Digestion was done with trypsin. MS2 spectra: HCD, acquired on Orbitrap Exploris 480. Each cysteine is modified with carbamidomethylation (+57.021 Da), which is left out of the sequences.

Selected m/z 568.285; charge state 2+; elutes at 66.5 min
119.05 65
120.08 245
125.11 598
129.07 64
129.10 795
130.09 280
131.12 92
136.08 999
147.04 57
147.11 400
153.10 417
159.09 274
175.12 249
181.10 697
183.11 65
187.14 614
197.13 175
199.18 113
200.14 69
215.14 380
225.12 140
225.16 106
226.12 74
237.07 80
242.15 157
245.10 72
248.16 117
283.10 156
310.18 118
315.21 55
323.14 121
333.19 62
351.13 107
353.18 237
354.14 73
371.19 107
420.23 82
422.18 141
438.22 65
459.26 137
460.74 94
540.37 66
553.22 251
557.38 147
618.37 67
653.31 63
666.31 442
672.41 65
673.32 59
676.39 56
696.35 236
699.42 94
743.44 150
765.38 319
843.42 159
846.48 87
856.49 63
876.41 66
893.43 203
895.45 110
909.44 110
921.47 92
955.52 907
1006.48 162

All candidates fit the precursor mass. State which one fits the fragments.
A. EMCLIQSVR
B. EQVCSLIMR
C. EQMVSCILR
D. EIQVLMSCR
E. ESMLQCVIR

Candidate D: EIQVLMSCR. Counting the matched b and y ions gives 1 for A, 1 for B, 1 for C, 7 for D and 1 for E.

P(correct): 99%
Peak annotations:
- 175.12: y1
- 215.14: a2
- 225.12: b2-H2O
- 353.18: b3-H2O
- 371.19: b3
- 422.18: y3
- 438.22: y7-H2O++
- 553.22: y4
- 666.31: y5
- 765.38: y6
- 876.41: y7-NH3
- 893.43: y7